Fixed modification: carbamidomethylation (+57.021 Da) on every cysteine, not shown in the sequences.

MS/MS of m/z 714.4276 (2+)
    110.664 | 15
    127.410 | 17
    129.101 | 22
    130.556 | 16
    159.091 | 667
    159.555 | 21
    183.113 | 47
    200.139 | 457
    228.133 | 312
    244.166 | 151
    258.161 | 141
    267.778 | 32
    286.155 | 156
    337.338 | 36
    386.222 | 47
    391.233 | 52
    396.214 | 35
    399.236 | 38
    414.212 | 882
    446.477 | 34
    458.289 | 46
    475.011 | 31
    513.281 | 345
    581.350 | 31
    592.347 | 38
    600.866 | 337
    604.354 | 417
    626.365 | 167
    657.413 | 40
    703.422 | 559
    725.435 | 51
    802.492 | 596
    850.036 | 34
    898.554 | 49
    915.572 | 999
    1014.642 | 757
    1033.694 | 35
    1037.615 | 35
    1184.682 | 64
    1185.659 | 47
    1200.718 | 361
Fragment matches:
  915.57 y8
  414.21 b3
  1014.64 y9
  159.09 imm. W
  802.49 y7
  703.42 y6
  200.14 a2
  604.35 y5
  1200.72 y10
  513.28 b4
  600.87 y10++
  228.13 b2
  626.37 b5
  286.16 int. WV
  244.17 y2
  258.16 int. WV-CO
  1184.68 b10
  391.23 y3
  725.44 b6
  898.55 y8-NH3
  386.22 a3
  458.29 y8++
  657.41 y11++
  592.35 y10-NH3++
  399.24 int. LWV
  1037.62 b9
  129.10 y1-H2O
Peptide: NLWVLVVGRFPK
ID confidence: confident, 99%
Alternatives: n/a
Modifications: none | Share of listed intensity explained: 95% | Cleavages seen: 9 of 11 | Protein match: Carboxypeptidase M (CPM, P14384) | Measured neutral mass: 1426.841 Da | Order not fixed by the main ion series: G8-R9, P11-K12

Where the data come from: Sample origin: Homo sapiens. Digestion: trypsin. Peptide fragmentation: HCD.